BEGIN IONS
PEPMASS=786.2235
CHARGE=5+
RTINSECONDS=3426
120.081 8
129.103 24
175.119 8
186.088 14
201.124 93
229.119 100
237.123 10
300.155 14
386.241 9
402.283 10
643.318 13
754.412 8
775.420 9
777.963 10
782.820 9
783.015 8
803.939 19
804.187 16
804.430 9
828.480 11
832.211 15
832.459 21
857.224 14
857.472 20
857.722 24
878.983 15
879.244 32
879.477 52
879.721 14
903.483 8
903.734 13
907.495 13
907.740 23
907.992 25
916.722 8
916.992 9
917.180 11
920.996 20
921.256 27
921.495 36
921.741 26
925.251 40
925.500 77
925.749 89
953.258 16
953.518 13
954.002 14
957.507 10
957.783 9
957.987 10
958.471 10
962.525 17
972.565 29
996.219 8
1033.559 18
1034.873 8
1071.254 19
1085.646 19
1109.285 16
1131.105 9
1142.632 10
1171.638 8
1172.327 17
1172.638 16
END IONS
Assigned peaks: 120.081 is immonium F; 175.119 is y(1); 201.124 is a(2); 229.119 is b(2); 300.155 is b(3); 402.283 is y(3); 777.963 is y(13)(2+); 962.525 is y(24)(3+); 972.565 is y(8); 1033.559 is y(26)(3+); 1071.254 is y(27)(3+); 1085.646 is y(9); 1142.632 is y(29)(3+); 1171.638 is y(30)(3+)
First choice: VEANSTLLNVHIVFEGEKEFDQNVKLWGVIDVKR selected as M+1
How sure: 0.85
Lower-ranked matches: nothing close
Calculated monoisotopic mass: 3925.0738 Da
Explained intensity: 28%
Organism: Homo sapiens
Order not fixed by the main ion series: V1-E2, T6-L7, N9-V10, H11-D21, Q22-K25, W27-D31, V32-K33

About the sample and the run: organism=Homo sapiens. Digestion: trypsin. MS2 fragmentation method: HCD.